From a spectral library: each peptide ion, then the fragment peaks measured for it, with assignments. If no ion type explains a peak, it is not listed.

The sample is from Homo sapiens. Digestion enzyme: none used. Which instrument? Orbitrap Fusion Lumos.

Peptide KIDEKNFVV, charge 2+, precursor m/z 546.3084
118.086 = 1 "y1"
120.081 = 4 "imm(F)"
217.155 = 5 "y2"
242.187 = 2 "b2"
357.214 = 3 "b3"
361.188 = 2 "int(NFV)"
429.230 = 1 "b7-H2O^2"
478.765 = 1 "b8-H2O^2"
486.258 = 4 "b4"
487.217 = 1 "int(DEKN)"
489.284 = 3 "int(KNFV)"
606.364 = 1 "y5"
614.353 = 5 "b5"
710.386 = 3 "b6-H2O"
711.370 = 1 "b6-NH3"
728.397 = 3 "b6"
735.408 = 2 "y6"
847.474 = 17 "a7"
850.434 = 15 "y7"
858.440 = 12 "b7-NH3"
875.466 = 29 "b7"
946.538 = 100 "a8"
957.509 = 13 "b8-NH3"
963.519 = 8 "y8"
974.534 = 30 "b8"
1091.613 = 78 "p"
P(correct): 0.99